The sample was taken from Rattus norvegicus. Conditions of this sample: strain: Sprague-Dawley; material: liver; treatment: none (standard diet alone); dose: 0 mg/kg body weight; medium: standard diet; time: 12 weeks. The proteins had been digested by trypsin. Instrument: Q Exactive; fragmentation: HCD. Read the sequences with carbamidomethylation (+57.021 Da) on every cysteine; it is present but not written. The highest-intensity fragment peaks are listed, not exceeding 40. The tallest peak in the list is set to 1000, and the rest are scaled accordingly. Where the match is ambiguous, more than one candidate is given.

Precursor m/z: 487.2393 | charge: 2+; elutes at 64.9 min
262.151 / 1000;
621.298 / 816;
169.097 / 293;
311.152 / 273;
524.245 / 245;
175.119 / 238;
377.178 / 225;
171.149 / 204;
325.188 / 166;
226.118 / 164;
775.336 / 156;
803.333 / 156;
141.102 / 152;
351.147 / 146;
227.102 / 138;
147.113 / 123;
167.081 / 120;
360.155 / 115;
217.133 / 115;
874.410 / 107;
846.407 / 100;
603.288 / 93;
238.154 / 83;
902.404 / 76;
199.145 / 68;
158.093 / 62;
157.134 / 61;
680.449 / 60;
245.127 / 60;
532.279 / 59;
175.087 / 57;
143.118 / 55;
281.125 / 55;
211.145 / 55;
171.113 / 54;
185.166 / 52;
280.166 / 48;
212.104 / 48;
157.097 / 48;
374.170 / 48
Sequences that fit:
* VVGN(-17.03)PFDSR, moderate
Precursor neutral mass: 972.464 Da
Fragment ions:
m/z 157.097: VG internal
m/z 158.093: y1-NH3
m/z 171.149: a2
m/z 175.119: y1
m/z 199.145: b2
m/z 238.154: b3-H2O
m/z 245.127: y2-NH3
m/z 262.151: y2
m/z 311.152: y5^2+
m/z 351.147: y6-NH3^2+
m/z 360.155: y3-NH3
m/z 377.178: y3
m/z 524.245: y4
m/z 603.288: y5-H2O
m/z 621.298: y5
m/z 775.336: y7
m/z 874.410: y8